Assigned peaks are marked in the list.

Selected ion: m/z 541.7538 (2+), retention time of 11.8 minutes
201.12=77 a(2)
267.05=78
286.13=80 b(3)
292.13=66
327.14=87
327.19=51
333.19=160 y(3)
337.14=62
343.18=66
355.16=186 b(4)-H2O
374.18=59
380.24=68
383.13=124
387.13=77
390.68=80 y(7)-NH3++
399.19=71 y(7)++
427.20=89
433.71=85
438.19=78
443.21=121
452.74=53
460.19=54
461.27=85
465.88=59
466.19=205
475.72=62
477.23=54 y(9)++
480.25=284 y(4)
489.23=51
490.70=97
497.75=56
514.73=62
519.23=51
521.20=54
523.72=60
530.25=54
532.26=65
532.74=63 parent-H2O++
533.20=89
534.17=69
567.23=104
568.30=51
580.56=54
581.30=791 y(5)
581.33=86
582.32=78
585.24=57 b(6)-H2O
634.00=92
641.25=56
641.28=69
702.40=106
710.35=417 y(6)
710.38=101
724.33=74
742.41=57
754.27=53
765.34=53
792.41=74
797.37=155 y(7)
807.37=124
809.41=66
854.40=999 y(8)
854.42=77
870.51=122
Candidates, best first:
  EVGSETFGTR [99%]
Elemental formula: C45H71N13O18
Explained intensity: 48%
Backbone bonds with an ion: 7 of 9

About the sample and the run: Cleaved with trypsin.